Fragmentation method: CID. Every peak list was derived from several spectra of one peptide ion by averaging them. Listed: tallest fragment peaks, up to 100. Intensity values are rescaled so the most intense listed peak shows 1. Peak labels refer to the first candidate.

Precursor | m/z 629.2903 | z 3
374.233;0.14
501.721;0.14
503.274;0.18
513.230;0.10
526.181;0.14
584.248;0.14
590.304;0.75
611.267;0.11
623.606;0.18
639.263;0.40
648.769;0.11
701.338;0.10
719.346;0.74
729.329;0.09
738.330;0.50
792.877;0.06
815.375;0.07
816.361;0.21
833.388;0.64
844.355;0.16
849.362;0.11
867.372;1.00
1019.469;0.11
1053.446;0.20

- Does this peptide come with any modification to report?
  No reportable modification.

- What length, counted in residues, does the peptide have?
  Residue count: 17.

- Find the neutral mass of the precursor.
  Taking the proton mass 1.00728 off the m/z and then multiplying by 3 gives 1884.849 Da.

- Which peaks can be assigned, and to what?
  b8 867.372; y6 590.304; y7 719.346; y8 833.388; b7 738.330; b6 639.263; y8-NH3 816.361; b9 1053.446; y5 503.274; prec-NH3 3+ 623.606; b5 526.181; b10 2+ 584.248; y9-NH3 2+ 501.721; y4 374.233; y9 1019.469; b8-H2O 849.362; b11 2+ 648.769; a6 611.267; y7-H2O 701.338; y8-H2O 815.375; y14 2+ 792.877

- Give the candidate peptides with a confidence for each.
  1. DGESHLVEWNESEGAVK	secure, 99%

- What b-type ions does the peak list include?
  b5, b6, b7, b8, b9, b10 and b11.

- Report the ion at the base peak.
  For m/z 867.372, the assignment is b8: the first 8 residues (DGESHLVE), charge 1+.

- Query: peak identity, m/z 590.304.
  m/z 590.304 is labelled y6, which refers to the last 6 residues (SEGAVK), charge 1+.